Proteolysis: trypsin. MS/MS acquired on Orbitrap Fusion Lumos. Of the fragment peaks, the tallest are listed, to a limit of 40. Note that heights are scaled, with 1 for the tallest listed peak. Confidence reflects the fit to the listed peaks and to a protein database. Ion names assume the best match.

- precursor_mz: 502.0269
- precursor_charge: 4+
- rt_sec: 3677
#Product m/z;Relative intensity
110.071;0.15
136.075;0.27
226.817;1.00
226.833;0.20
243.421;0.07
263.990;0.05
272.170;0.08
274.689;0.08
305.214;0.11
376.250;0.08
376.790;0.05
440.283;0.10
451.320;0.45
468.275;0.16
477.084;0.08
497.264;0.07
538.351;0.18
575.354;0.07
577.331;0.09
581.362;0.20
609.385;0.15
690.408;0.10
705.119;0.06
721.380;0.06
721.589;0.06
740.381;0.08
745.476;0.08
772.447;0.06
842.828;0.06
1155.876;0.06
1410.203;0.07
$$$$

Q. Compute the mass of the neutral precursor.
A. From (m/z − 1.00728) × 4 we get 2004.078 Da.

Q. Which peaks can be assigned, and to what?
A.
  451.320 y1
  538.351 y2
  609.385 y3
  772.447 y4
  468.275 b1
  581.362 b2
  440.283 a1
  136.075 imm(Y)
  305.214 whole tag

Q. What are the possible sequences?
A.
1. [TMTpro]-YLPESPNQYASK[TMTpro]: 0.99

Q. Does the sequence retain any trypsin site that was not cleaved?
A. There are none.